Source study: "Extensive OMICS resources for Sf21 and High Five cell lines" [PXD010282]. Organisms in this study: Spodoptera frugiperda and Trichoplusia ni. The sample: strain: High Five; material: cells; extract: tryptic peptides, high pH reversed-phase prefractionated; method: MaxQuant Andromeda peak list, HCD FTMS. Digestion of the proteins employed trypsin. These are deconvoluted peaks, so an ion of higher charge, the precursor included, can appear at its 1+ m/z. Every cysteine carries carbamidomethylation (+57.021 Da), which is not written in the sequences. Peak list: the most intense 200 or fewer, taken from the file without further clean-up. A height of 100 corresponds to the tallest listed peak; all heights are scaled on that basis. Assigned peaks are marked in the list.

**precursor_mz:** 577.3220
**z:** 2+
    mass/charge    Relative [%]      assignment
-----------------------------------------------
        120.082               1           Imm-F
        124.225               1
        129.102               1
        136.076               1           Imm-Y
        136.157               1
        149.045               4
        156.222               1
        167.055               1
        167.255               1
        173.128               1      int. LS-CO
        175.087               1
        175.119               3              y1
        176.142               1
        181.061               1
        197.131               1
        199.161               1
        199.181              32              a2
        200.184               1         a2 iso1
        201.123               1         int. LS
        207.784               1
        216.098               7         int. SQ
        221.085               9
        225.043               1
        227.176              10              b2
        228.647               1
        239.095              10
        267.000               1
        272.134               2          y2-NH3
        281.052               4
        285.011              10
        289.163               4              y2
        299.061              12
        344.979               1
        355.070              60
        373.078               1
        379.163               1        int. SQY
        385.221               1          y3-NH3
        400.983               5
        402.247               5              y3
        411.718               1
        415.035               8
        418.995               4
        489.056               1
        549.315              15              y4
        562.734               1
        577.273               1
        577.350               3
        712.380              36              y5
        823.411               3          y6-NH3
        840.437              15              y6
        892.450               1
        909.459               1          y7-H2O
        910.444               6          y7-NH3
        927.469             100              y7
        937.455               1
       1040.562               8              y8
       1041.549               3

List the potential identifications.
LLSQYFINR
Confidence in the match: firm
Also possible: none

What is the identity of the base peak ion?
What appears at m/z 927.469 is y7, namely the last 7 residues (SQYFINR), charge 1+.

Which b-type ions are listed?
b2.